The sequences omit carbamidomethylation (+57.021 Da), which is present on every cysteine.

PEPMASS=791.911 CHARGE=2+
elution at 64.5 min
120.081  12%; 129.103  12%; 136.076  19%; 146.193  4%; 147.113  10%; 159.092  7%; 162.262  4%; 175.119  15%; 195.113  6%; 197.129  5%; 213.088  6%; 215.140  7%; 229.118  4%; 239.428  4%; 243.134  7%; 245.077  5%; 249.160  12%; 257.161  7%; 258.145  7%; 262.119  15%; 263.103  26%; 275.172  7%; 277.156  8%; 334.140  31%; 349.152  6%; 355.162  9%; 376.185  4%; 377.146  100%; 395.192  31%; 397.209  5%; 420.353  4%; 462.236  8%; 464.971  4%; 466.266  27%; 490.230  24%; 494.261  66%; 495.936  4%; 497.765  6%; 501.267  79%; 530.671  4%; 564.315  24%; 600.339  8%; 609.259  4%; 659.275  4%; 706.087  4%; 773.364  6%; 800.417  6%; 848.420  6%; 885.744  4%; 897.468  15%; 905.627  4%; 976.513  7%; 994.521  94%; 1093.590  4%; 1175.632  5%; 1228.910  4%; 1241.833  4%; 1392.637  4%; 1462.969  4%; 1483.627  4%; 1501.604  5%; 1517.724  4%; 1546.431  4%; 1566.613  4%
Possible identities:
1. [Carbamyl]-AFDLVPPEAVPEQK: very high
Mods: carbamylation on the N-terminus; Molecular formula: C72H111N17O23; Matched intensity: 69%; Cleavages seen: 10 of 13; Protein's organism: Homo sapiens
Peaks accounted for:
| m/z | ion |
|---|---|
| 120.081 | imm. F |
| 129.103 | y(1)-H2O |
| 147.113 | y(1) |
| 195.113 | internal PP |
| 197.129 | internal VP |
| 229.118 | internal DL |
| 257.161 | y(2)-H2O |
| 258.145 | y(2)-NH3 |
| 262.119 | b(2) |
| 263.103 | internal FD |
| 275.172 | y(2) |
| 349.152 | a(3) |
| 355.162 | internal PEQ |
| 376.185 | internal FDL |
| 377.146 | b(3) |
| 395.192 | internal PPEA |
| 397.209 | internal PEAV |
| 462.236 | a(4) |
| 490.230 | b(4) |
| 494.261 | internal PPEAV |
| 497.765 | y(9)++ |
| 501.267 | y(4) |
| 600.339 | y(5) |
| 800.417 | y(7) |
| 897.468 | y(8) |
| 976.513 | y(9)-H2O |
| 994.521 | y(9) |
| 1093.590 | y(10) |

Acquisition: In terms of species, the sample is from Homo sapiens. Recorded for this sample: clinical group: histologically normal; time: adult; material: CD4+ T cells; extract: basic reversed-phase peptide fractionation; method: basic reversed-phase fractionation, LTQ Orbitrap Elite; fraction: 05. Enzyme used for proteolysis: trypsin. The technique used to fragment the peptides was HCD.